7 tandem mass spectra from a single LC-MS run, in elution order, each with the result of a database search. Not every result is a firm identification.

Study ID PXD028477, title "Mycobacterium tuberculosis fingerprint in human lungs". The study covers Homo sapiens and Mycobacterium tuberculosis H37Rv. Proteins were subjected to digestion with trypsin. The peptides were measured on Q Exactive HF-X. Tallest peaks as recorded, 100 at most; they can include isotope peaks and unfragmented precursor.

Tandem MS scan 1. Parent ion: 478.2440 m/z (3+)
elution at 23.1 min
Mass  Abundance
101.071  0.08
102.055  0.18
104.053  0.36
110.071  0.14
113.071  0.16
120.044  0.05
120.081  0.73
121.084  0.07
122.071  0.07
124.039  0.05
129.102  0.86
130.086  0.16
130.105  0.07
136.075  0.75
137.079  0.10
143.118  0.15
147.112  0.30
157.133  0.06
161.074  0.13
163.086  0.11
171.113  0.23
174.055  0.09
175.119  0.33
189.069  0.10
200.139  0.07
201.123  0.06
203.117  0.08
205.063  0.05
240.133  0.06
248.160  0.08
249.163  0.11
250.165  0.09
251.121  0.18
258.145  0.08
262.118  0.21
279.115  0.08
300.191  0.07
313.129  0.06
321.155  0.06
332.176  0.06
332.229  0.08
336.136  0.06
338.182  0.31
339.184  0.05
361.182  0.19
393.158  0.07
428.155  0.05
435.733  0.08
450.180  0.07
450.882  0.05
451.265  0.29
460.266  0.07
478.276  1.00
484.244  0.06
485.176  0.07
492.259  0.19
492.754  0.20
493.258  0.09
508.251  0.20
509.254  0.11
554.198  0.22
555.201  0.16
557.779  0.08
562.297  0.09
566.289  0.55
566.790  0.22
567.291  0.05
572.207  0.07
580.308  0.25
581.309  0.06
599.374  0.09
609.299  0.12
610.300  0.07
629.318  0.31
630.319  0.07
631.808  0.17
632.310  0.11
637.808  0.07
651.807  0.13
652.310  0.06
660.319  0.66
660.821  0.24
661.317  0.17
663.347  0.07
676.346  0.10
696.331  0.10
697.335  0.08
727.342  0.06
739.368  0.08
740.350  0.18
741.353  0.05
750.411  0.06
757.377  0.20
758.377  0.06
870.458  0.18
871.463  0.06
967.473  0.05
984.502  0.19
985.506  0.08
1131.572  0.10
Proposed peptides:
  LGMFNIQHC[Carbamidomethyl]K[Carbamidomethyl]K (90%)
Modifications: carbamidomethylation on C9 and carbamidomethylation on K10
Calculated monoisotopic mass: 1431.7115 Da
Intensity explained: 56%
Residues whose order the peaks leave open: none
Peak identities: 147.112: y1, 332.229: y2, 492.259: y3, 629.318: y4, 757.377: y5, 870.458: y6, 435.733: y6^2+, 984.502: y7, 492.754: y7^2+, 1131.572: y8, 566.289: y8^2+, 631.808: y9^2+, 660.319: y10^2+, 171.113: b2, 676.346: b6, 129.102: y1-H2O, 130.086: y1-NH3, 740.350: y5-NH3, 967.473: y7-NH3, 484.244: y7-NH3^2+, 557.779: y8-NH3^2+, 651.807: y10-NH3^2+, 143.118: a2, 161.074: int GM-CO, 189.069: int GM, 251.121: int MF-CO, 262.118: int FN, 279.115: int MF, 336.136: int GMF, 393.158: int MFN, 450.180: int GMFN, 101.071: Imm-Q, 104.053: Imm-M, 110.071: Imm-H, 120.081: Imm-F, 121.084: Imm-F isotope, 130.105: y1-H2O isotope, 493.258: y7^2+ isotope, 566.790: y8^2+ isotope, 567.291: y8^2+ 2nd isotope, 630.319: y4 isotope, 632.310: y9^2+ isotope, 652.310: y10-NH3^2+ isotope, 660.821: y10^2+ isotope, 661.317: y10^2+ 2nd isotope, 741.353: y5-NH3 isotope, 758.377: y5 isotope, 871.463: y6 isotope, 985.506: y7 isotope

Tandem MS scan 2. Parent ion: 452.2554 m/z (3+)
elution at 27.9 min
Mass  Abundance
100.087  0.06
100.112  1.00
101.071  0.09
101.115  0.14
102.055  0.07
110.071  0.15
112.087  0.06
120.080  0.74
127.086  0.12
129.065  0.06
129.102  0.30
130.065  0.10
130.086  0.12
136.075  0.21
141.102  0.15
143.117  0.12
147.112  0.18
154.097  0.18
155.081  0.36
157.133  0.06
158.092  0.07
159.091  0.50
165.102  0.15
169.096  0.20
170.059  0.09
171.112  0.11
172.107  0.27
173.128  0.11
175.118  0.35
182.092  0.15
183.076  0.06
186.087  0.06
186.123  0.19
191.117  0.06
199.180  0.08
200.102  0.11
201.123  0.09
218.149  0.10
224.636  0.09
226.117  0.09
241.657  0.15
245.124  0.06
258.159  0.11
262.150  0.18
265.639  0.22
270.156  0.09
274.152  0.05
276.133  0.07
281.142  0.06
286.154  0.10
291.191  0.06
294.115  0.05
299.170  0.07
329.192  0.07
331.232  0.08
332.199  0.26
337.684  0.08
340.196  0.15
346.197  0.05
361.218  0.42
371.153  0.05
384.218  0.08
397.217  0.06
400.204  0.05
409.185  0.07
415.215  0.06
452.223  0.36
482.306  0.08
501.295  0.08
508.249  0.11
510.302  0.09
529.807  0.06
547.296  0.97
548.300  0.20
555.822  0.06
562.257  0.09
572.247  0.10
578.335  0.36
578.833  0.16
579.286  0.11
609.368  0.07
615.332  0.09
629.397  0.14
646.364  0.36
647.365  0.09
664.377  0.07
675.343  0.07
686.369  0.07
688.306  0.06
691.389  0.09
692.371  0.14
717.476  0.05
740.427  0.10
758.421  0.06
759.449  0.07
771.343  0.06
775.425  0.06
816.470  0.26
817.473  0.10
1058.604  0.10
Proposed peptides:
  QAPGK[Carbamidomethyl]GLVWVSR (90%)
Modifications: carbamidomethylation on K5
Calculated monoisotopic mass: 1353.7517 Da
Intensity explained: 42%
Residues whose order the peaks leave open: Q1-A2
Peak identities: 175.118: y1, 262.150: y2, 361.218: y3, 547.296: y4, 274.152: y4^2+, 646.364: y5, 759.449: y6, 816.470: y7, 501.295: y8^2+, 1058.604: y9, 529.807: y9^2+, 578.335: y10^2+, 200.102: b2, 158.092: y1-NH3, 245.124: y2-NH3, 265.639: y4-NH3^2+, 182.092: b2-H2O, 183.076: b2-NH3, 579.286: b6-NH3, 691.389: b7-H2O, 692.371: b7-NH3, 346.197: b7-H2O^2+, 101.071: a1, 172.107: a2, 226.117: int APG, 340.196: int PGK[Carbamidomethyl], 397.217: int PGK[Carbamidomethyl]G, 510.302: int PGK[Carbamidomethyl]GL, 609.368: int PGK[Carbamidomethyl]GLV, 112.087: Imm-R-NH3, 159.091: Imm-W, 548.300: y4 isotope, 578.833: y10^2+ isotope, 647.365: y5 isotope, 817.473: y7 isotope

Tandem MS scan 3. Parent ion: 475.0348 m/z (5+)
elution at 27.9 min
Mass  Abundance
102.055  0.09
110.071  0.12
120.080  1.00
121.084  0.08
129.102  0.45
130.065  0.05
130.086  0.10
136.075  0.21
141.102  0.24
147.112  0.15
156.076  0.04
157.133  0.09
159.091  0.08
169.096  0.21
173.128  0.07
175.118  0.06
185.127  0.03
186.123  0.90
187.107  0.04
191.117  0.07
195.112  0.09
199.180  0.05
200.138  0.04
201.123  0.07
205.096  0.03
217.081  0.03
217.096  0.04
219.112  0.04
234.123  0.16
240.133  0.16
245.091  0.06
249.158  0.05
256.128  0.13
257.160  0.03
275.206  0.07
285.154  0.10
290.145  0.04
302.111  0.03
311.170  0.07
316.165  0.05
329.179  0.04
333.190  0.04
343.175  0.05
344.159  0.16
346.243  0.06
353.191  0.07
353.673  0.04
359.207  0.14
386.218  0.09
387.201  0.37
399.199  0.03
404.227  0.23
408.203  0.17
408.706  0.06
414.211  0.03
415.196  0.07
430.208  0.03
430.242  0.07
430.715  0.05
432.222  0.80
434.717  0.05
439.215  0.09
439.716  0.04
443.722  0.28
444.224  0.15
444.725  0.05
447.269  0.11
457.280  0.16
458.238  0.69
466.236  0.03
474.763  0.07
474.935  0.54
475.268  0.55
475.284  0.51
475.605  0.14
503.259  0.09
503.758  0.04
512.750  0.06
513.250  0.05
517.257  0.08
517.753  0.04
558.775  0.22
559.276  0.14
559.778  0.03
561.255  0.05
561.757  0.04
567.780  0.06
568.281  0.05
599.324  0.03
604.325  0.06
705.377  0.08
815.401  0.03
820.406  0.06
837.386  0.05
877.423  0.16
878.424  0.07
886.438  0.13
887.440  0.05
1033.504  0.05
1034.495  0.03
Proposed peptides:
  K[Carbamidomethyl]LYHSEAFTVNFGDTEEAKK (80%)
  [Carbamidomethyl]-KLYHSEAFTVNFGDTEEAKK (5%)
Same sequence; the site is what is uncertain.
Peak identities under the best match: 147.112: y1, 275.206: y2, 346.243: y3, 604.325: y5, 705.377: y6, 353.191: y6^2+, 820.406: y7, 877.423: y8, 439.215: y8^2+, 512.750: y9^2+, 599.324: b4, 815.401: b6, 408.203: b6^2+, 886.438: b7, 443.722: b7^2+, 1033.504: b8, 517.257: b8^2+, 567.780: b9^2+, 129.102: y1-H2O, 130.086: y1-NH3, 457.280: y4-H2O, 430.208: y8-H2O^2+, 561.255: y10-NH3^2+, 141.102: b2-H2O^2+, 399.199: b6-H2O^2+, 434.717: b7-H2O^2+, 558.775: b9-H2O^2+, 311.170: int EAK-H2O, 329.179: int EAK, 414.211: int LYH, 102.055: Imm-E, 110.071: Imm-H, 120.080: Imm-F, 136.075: Imm-Y, 121.084: Imm-F isotope, 408.706: b6^2+ isotope, 439.716: y8^2+ isotope, 444.224: b7^2+ isotope, 444.725: b7^2+ 2nd isotope, 513.250: y9^2+ isotope, 559.276: b9-H2O^2+ isotope, 559.778: b9-H2O^2+ 2nd isotope, 561.757: y10-NH3^2+ isotope, 568.281: b9^2+ isotope, 878.424: y8 isotope, 887.440: b7 isotope

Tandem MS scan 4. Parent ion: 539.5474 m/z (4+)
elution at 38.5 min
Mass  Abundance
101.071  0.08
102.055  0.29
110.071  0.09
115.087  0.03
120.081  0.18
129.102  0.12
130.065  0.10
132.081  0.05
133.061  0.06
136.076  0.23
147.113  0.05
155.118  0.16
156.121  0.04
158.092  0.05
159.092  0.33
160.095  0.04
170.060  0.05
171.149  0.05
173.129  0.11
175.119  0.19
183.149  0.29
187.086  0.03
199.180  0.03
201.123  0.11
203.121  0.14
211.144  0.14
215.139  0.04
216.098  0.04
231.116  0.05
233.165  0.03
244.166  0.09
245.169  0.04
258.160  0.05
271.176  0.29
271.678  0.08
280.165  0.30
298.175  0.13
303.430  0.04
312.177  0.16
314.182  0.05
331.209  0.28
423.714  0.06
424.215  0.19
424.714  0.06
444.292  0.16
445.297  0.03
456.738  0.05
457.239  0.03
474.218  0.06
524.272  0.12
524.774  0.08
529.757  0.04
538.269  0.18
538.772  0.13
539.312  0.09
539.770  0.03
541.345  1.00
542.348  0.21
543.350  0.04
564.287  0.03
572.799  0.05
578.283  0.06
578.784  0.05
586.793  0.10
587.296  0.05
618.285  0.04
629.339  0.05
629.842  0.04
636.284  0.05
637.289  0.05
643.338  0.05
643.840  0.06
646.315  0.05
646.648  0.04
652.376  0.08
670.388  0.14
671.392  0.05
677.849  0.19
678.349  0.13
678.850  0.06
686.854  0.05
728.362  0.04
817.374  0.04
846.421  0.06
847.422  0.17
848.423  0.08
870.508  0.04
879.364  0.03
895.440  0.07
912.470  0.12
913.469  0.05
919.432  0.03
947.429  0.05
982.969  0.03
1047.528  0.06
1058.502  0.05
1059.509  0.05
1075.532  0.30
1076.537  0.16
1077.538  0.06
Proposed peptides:
  VTFHNK[Carbamidomethyl]GAYPLSIEPIGVR (70%)
Peak identities: 175.119: y1, 331.209: y3, 444.292: y4, 541.345: y5, 271.176: y5^2+, 670.388: y6, 870.508: y8, 201.123: b2, 912.470: b8, 456.738: b8^2+, 1075.532: b9, 586.793: b10^2+, 643.338: b11^2+, 686.854: b12^2+, 158.092: y1-NH3, 314.182: y3-NH3, 652.376: y6-H2O, 895.440: b8-NH3, 1058.502: b9-NH3, 529.757: b9-NH3^2+, 578.283: b10-NH3^2+, 677.849: b12-H2O^2+, 173.129: a2, 183.149: int PL-CO, 211.144: int PL, 280.165: int PLS-H2O, 298.175: int PLS, 102.055: Imm-E, 110.071: Imm-H, 120.081: Imm-F, 136.076: Imm-Y, 271.678: y5^2+ isotope, 445.297: y4 isotope, 457.239: b8^2+ isotope, 542.348: y5 isotope, 543.350: y5 2nd isotope, 578.784: b10-NH3^2+ isotope, 587.296: b10^2+ isotope, 643.840: b11^2+ isotope, 671.392: y6 isotope, 678.349: b12-H2O^2+ isotope, 678.850: b12-H2O^2+ 2nd isotope, 913.469: b8 isotope, 1059.509: b9-NH3 isotope, 1076.537: b9 isotope, 1077.538: b9 2nd isotope

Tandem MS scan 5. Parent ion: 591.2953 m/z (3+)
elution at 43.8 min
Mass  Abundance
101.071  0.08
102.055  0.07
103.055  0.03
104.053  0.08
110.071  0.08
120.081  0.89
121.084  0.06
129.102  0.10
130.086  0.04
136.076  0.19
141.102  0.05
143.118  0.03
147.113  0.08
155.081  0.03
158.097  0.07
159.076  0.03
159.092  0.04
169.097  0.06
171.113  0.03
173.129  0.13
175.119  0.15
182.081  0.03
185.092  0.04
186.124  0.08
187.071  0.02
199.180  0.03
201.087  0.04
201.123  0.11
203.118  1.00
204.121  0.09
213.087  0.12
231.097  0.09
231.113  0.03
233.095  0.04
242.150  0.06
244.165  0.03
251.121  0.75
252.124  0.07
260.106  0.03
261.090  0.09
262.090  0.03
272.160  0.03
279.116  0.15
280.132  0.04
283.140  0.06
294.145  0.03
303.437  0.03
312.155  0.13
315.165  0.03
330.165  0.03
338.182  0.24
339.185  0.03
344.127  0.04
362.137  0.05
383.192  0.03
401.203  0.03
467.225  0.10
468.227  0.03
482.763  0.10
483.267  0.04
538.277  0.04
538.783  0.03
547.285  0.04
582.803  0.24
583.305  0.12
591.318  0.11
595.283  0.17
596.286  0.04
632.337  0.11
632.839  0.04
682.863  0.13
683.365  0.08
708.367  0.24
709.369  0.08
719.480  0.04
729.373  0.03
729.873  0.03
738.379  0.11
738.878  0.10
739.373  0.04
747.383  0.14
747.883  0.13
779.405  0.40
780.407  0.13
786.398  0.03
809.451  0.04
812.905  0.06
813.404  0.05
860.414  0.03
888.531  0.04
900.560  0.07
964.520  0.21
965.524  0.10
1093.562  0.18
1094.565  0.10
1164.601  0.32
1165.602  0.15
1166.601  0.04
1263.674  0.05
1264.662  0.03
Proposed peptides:
  FMETVAEK[Carbamidomethyl]ALQEYR (90%)
Modifications: carbamidomethylation on K8
Calculated monoisotopic mass: 1770.8611 Da
Intensity explained: 74%
Residues whose order the peaks leave open: none
Peak identities: 175.119: y1, 338.182: y2, 467.225: y3, 595.283: y4, 708.367: y5, 779.405: y6, 964.520: y7, 482.763: y7^2+, 1093.562: y8, 547.285: y8^2+, 1164.601: y9, 582.803: y9^2+, 1263.674: y10, 632.337: y10^2+, 682.863: y11^2+, 747.383: y12^2+, 812.905: y13^2+, 279.116: b2, 538.277: y8-H2O^2+, 738.379: y12-H2O^2+, 251.121: a2, 143.118: int VA-CO, 171.113: int VA, 173.129: int TV-CO, 201.087: int AE, 201.123: int TV, 213.087: int ET-H2O, 231.097: int ET, 233.095: int ME-CO, 242.150: int LQ, 261.090: int ME, 272.160: int TVA, 312.155: int ETV-H2O, 315.165: int EK[Carbamidomethyl], 330.165: int ETV, 344.127: int MET-H2O, 362.137: int MET, 401.203: int ETVA, 101.071: Imm-Q, 102.055: Imm-E, 104.053: Imm-M, 120.081: Imm-F, 136.076: Imm-Y, 121.084: Imm-F isotope, 252.124: a2 isotope, 339.185: y2 isotope, 468.227: y3 isotope, 483.267: y7^2+ isotope, 538.783: y8-H2O^2+ isotope, 583.305: y9^2+ isotope, 596.286: y4 isotope, 632.839: y10^2+ isotope, 683.365: y11^2+ isotope, 709.369: y5 isotope, 738.878: y12-H2O^2+ isotope, 739.373: y12-H2O^2+ 2nd isotope, 747.883: y12^2+ isotope, 780.407: y6 isotope, 813.404: y13^2+ isotope, 965.524: y7 isotope, 1094.565: y8 isotope, 1165.602: y9 isotope, 1166.601: y9 2nd isotope

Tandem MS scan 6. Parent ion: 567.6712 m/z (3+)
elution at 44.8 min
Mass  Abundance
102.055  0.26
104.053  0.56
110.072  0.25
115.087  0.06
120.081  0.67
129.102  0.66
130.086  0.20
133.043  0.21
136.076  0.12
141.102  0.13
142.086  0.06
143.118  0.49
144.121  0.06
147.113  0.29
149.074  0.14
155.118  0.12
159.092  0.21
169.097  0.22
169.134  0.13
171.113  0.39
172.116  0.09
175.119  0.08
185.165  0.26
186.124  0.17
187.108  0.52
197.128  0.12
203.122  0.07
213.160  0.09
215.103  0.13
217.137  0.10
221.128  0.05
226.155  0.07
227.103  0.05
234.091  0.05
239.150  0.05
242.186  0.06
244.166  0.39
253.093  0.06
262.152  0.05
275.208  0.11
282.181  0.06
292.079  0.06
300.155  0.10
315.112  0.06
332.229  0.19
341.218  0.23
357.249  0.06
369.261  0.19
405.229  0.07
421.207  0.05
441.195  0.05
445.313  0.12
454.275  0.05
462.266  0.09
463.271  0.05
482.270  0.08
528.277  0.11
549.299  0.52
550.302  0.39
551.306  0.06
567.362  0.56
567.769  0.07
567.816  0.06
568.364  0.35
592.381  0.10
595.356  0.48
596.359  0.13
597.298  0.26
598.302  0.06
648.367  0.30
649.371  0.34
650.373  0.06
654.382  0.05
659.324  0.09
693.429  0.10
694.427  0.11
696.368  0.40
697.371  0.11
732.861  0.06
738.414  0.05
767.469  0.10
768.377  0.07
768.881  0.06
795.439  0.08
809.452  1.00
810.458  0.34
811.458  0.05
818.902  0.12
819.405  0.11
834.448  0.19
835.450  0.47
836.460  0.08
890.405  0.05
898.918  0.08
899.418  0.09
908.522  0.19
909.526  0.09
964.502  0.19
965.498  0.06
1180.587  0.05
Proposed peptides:
  [Carbamidomethyl]-EKNVPLPVIAELPPK (20%)
  EK[Carbamidomethyl]NVPLPVIAELPPK (15%)
Same sequence; the site is what is uncertain.
Peak identities under the best match: 147.113: y1, 244.166: y2, 341.218: y3, 171.113: y3^2+, 654.382: y6, 767.469: y7, 528.277: b4, 738.414: b6, 129.102: y1-H2O, 130.086: y1-NH3, 226.155: y2-H2O, 102.055: Imm-E

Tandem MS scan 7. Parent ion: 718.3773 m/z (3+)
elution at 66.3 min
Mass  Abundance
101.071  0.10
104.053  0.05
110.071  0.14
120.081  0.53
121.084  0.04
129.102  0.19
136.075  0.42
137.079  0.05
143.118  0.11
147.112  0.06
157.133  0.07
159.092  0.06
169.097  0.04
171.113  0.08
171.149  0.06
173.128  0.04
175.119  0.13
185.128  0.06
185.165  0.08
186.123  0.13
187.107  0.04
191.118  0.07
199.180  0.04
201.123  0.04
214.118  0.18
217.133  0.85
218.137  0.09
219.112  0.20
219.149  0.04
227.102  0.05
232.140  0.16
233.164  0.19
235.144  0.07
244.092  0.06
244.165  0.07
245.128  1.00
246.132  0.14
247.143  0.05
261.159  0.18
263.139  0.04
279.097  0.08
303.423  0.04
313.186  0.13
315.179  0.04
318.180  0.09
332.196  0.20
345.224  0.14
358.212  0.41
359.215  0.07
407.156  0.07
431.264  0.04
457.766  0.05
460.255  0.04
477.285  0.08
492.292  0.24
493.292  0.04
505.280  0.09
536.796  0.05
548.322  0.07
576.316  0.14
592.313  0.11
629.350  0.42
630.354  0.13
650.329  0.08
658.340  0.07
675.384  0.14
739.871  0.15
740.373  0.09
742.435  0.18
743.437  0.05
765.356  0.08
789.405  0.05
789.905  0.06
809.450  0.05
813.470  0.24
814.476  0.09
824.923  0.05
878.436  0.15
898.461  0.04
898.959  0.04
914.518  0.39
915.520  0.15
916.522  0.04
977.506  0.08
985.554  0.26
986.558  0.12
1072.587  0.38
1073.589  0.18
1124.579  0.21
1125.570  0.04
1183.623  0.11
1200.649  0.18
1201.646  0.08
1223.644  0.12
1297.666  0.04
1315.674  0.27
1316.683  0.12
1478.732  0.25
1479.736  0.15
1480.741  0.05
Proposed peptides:
  PFLFAVYDQSATALHFLGR (99%)
Modifications: none
Calculated monoisotopic mass: 2152.1106 Da
Intensity explained: 83%
Residues whose order the peaks leave open: P1-F2
Peak identities: 175.119: y1, 232.140: y2, 345.224: y3, 492.292: y4, 629.350: y5, 315.179: y5^2+, 742.435: y6, 813.470: y7, 914.518: y8, 457.766: y8^2+, 985.554: y9, 1072.587: y10, 536.796: y10^2+, 1200.649: y11, 1315.674: y12, 658.340: y12^2+, 1478.732: y13, 739.871: y13^2+, 789.405: y14^2+, 824.923: y15^2+, 898.461: y16^2+, 245.128: b2, 358.212: b3, 505.280: b4, 576.316: b5, 675.384: b6, 1183.623: y11-NH3, 592.313: y11-NH3^2+, 1297.666: y12-H2O, 217.133: a2, 477.285: a4, 548.322: a5, 143.118: int AV-CO, 157.133: int AL-CO, 171.113: int AV, 185.128: int AL, 191.118: int FA-CO, 219.112: int FA, 233.164: int FL-CO, 235.144: int VY-CO, 244.092: int DQ, 261.159: int FL, 263.139: int VY, 279.097: int YD, 318.180: int FAV, 332.196: int LFA, 407.156: int YDQ, 431.264: int LFAV, 101.071: Imm-Q, 110.071: Imm-H, 120.081: Imm-F, 136.075: Imm-Y, 121.084: Imm-F isotope, 137.079: Imm-Y isotope, 218.137: a2 isotope, 246.132: b2 isotope, 359.215: b3 isotope, 493.292: y4 isotope, 630.354: y5 isotope, 740.373: y13^2+ isotope, 743.437: y6 isotope, 789.905: y14^2+ isotope, 814.476: y7 isotope, 898.959: y16^2+ isotope, 915.520: y8 isotope, 916.522: y8 2nd isotope, 986.558: y9 isotope, 1073.589: y10 isotope, 1201.646: y11 isotope, 1316.683: y12 isotope, 1479.736: y13 isotope, 1480.741: y13 2nd isotope